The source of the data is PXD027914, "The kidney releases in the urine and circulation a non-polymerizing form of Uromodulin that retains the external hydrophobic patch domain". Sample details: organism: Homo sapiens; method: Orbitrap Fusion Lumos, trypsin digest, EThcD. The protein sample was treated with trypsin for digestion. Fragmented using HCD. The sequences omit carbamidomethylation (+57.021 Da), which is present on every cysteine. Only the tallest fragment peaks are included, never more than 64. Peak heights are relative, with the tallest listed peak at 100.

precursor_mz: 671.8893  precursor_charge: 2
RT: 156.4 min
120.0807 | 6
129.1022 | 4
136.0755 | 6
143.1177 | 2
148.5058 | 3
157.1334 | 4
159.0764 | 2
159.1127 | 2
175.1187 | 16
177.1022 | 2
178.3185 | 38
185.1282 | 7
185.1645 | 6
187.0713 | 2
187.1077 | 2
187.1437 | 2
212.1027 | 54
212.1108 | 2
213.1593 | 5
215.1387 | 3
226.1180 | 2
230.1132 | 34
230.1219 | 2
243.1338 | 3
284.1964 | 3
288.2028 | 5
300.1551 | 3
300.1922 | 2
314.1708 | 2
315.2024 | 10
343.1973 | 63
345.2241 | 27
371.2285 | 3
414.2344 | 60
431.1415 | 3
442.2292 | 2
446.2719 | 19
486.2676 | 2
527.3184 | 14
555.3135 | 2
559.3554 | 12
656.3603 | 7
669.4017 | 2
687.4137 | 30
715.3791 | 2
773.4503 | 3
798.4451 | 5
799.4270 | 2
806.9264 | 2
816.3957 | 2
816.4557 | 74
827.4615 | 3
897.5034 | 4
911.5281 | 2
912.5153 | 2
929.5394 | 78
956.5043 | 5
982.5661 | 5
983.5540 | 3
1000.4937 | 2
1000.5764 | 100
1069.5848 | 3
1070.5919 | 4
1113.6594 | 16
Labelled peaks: [(175.1187, "y1 +R"), (288.2028, "y2 +I"), (345.2241, "y3 +G"), (446.2719, "y4 +T"), (559.3554, "y5 +L"), (687.4137, "y6 +Q"), (816.4557, "y7 +E"), (929.5394, "y8 +I"), (1000.5764, "y9 +A"), (1113.6594, "y10 +I"), (230.1132, "b2 +(carb)-SV"), (343.1973, "b3 +I"), (414.2344, "b4 +A"), (527.3184, "b5 +I"), (656.3603, "b6 +E"), (897.5034, "b8 +QL"), (669.4017, "y6-H2O"), (798.4451, "y7-H2O"), (799.4270, "y7-NH3"), (911.5281, "y8-H2O"), (912.5153, "y8-NH3"), (982.5661, "y9-H2O"), (983.5540, "y9-NH3"), (212.1027, "b2-H2O"), (315.2024, "a3"), (157.1334, "int. IA-CO"), (159.0764, "int. TG"), (185.1282, "int. IA"), (185.1645, "int. VI-CO"), (187.1437, "int. LT-CO"), (213.1593, "int. VI"), (215.1387, "int. LT"), (243.1338, "int. IE"), (284.1964, "int. VIA"), (314.1708, "int. AIE"), (442.2292, "int. AIEQ")]
Candidate sequences:
* (carb)-SVIAIEQLTGIR - good
Modified residues: carbamylation on the N-terminus; Molecular formula: C58H103N17O19; Calculated mass: 1341.7616 Da; Mass error: +1.8 ppm; Share of listed intensity explained: 86%; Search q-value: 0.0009; Measured neutral mass: 1341.764 Da